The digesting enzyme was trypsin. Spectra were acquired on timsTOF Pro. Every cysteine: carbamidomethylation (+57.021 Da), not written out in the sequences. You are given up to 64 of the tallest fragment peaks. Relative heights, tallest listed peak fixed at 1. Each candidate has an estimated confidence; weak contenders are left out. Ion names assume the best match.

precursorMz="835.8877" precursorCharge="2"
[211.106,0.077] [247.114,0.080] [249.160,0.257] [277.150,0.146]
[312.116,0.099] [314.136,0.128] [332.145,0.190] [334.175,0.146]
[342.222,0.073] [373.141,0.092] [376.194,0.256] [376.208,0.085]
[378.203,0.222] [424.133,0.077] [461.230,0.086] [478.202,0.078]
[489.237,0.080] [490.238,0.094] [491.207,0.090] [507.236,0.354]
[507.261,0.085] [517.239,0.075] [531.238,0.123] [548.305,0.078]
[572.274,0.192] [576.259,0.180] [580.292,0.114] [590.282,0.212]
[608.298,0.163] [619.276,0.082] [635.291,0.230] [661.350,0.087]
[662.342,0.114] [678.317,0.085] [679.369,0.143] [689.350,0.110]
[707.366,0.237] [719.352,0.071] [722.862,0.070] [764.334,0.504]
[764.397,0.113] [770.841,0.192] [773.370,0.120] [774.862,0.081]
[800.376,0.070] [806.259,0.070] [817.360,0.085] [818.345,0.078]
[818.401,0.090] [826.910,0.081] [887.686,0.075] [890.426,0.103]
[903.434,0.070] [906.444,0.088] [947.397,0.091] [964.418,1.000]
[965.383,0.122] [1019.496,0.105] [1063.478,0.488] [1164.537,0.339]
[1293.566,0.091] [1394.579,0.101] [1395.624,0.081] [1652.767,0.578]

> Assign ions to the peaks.
376.194 y3 +SNR, 635.291 y5 +QM, 764.334 y6 +E, 964.418 y8 +EA, 1063.478 y9 +V, 1293.566 y11 +ET, 277.150 b2 +LY, 378.203 b3 +T, 507.236 b4 +E, 608.298 b5 +T, 707.366 b6 +V, 1164.537 b10, 817.360 y7-H2O, 818.345 y7-NH3, 947.397 y8-NH3, 770.841 y13-NH3^2, 489.237 b4-H2O, 590.282 b5-H2O, 689.350 b6-H2O, 818.401 b7-H2O, 249.160 a2, 580.292 a5, 679.369 a6, 314.136 int. TET-H2O, 332.145 int. TET

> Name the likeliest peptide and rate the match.
LYTETVEAEQMSNR
How sure: confident, 99%

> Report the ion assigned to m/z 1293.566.
m/z 1293.566, ion y11, the last 11 residues (ETVEAEQMSNR), charge 1+.